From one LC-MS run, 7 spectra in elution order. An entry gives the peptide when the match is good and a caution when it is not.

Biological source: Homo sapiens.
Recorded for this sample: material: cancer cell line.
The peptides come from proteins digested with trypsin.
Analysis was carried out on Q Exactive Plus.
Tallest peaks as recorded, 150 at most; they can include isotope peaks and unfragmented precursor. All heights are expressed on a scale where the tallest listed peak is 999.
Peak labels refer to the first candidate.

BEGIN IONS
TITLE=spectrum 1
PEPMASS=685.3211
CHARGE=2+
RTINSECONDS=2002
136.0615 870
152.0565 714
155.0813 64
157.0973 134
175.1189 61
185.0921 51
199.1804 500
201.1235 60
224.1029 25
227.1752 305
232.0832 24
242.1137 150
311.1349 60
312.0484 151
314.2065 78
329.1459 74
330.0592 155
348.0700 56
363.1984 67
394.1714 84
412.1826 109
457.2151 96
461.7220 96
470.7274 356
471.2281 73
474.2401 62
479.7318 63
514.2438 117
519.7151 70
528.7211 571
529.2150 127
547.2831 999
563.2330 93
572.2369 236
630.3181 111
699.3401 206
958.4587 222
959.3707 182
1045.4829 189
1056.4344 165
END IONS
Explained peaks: 175.1189 = y1; 363.1984 = y3; 547.2831 = y5; 1056.4344 = y10; 528.7211 = y10++; 572.2369 = y11++; 227.1752 = b2; 314.2065 = b3; 630.3181 = y6-H3PO4; 958.4587 = y10-H3PO4; 479.7318 = y10-H3PO4++; 519.7151 = y10-H2O++; 1045.4829 = y11-H3PO4; 563.2330 = y11-H2O++; 199.1804 = a2; 155.0813 = internal-PG; 157.0973 = internal-SP-CO; 185.0921 = internal-SP; 201.1235 = internal-IS; 224.1029 = internal-SPG-H2O; 242.1137 = internal-SPG; 329.1459 = internal-SPGS
First choice: IISPGSST(ph)PSSTR
ID confidence: 0.85
Competing matches: IISPGSS(ph)TPSSTR, 0.05; IISPGS(ph)STPSSTR, 0.05
These differ only in where the modification sits.
Mass error: -0.7 ppm
Share of listed intensity explained: 55%
Bond coverage: 5 of 12

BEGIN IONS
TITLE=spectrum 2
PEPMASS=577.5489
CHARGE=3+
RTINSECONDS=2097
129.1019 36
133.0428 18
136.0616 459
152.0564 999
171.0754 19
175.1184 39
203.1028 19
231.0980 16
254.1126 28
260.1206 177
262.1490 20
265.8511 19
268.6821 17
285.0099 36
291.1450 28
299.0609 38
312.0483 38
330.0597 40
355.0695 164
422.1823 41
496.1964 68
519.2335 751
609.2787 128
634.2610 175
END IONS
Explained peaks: 175.1184 = y1; 262.1490 = y2; 422.1823 = y3; 519.2335 = y4; 260.1206 = y4++; 634.2610 = y5; 496.1964 = b5-H3PO4; 609.2787 = b6-H3PO4; 203.1028 = internal-TE-CO; 231.0980 = internal-TE; 133.0428 = immonium C(cam)
First choice: GS(ph)HTMLC(cam)TEDPC(cam)SR
ID confidence: 0.50
Competing matches: GSHT(ph)MLC(cam)TEDPC(cam)SR, 0.45
These differ only in where the modification sits.

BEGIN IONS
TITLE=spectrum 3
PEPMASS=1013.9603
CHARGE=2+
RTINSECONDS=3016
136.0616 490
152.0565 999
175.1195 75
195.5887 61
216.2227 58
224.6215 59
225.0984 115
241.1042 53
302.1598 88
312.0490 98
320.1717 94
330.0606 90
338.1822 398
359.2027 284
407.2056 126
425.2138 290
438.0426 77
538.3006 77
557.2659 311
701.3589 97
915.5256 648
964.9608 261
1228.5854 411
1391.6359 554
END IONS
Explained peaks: 175.1195 = y1; 359.2027 = y3; 338.1822 = b3; 425.2138 = b4; 538.3006 = b5; 701.3589 = b6; 557.2659 = y5-H3PO4; 1228.5854 = y12-H3PO4; 1391.6359 = y13-H3PO4; 320.1717 = b3-H2O; 407.2056 = b4-H2O; 964.9608 = parent-H3PO4++; 225.0984 = internal-SH
First choice: ISHSLYSGIEGLDES(ph)PSR
ID confidence: 0.85
Competing matches: another sequence or form, 0.15
Mass error: +0.8 ppm
Share of listed intensity explained: 53%
Bond coverage: 6 of 17

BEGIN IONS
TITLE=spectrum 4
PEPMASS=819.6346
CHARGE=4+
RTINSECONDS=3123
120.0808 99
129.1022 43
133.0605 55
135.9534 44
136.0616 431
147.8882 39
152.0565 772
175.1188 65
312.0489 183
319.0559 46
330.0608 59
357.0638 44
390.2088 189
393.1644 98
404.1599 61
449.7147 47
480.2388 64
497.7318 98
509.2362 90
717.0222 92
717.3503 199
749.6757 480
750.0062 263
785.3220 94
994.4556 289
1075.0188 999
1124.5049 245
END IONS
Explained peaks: 175.1188 = y1; 390.2088 = y3; 994.4556 = y9; 497.7318 = y9++; 749.6757 = y20+++; 404.1599 = b4; 1075.0188 = y20-H3PO4++; 785.3220 = b8-H2O; 509.2362 = internal-PPAQD; 120.0808 = immonium F; 750.0062 = y20+++ isotope
First choice: M(ox)GQAPSQSLLPPAQDQPRS(ph)PVPSAFSDQSR
ID confidence: 0.60
Competing matches: another sequence or form, 0.40

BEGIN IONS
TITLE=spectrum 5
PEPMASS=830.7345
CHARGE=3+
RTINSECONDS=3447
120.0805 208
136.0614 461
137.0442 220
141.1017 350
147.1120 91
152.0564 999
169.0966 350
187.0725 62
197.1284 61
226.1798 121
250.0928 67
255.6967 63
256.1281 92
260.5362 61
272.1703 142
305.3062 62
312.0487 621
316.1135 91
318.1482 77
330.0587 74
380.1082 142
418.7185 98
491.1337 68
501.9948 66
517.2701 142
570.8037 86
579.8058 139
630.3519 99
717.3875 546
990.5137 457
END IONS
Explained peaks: 147.1120 = y1; 517.2701 = y5; 630.3519 = y6; 717.3875 = y7; 990.5137 = y10; 579.8058 = y12++; 169.0966 = b2; 570.8037 = y12-H2O++; 141.1017 = a2; 256.1281 = internal-SPA; 120.0805 = immonium F
First choice: APPPLSFSSS(ph)PPSPASSVSLNQGAK
ID confidence: 0.40
Competing matches: APPPLSFSSSPPS(ph)PASSVSLNQGAK, 0.25; APPPLSFSS(ph)SPPSPASSVSLNQGAK, 0.10; APPPLS(ph)FSSSPPSPASSVSLNQGAK, 0.10; another sequence or form, 0.15
These differ only in where the modification sits.

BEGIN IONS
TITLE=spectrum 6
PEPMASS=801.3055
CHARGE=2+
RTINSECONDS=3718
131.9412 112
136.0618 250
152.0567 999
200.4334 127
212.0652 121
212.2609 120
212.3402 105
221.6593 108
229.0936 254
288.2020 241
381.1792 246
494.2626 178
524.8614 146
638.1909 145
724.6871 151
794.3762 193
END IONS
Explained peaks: 381.1792 = y3; 494.2626 = y4; 229.0936 = b2; 212.0652 = b2-NH3
First choice: NNMT(ph)ASM(ox)FDLSM(ox)K
ID confidence: 0.40
Competing matches: NNM(ox)TAS(ph)MFDLSM(ox)K, 0.30; NNM(ox)T(ph)ASMFDLSM(ox)K, 0.15
These differ only in where the modification sits.

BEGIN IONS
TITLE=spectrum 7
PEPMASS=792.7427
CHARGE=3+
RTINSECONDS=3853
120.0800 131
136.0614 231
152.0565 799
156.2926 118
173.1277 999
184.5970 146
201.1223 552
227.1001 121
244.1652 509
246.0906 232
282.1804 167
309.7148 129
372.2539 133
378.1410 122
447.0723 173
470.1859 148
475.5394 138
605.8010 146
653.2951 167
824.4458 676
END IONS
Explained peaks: 244.1652 = y2; 372.2539 = y3; 201.1223 = b2; 824.4458 = y15-H3PO4++; 282.1804 = b3-H2O; 173.1277 = a2; 378.1410 = internal-IS(ph)P; 470.1859 = internal-PEDQ
First choice: SIVSLMPEDQIS(ph)PVSEVLKPK
ID confidence: 0.45
Competing matches: SIVSLMPEDQISPVS(ph)EVLKPK, 0.15; another sequence or form, 0.40
These differ only in where the modification sits.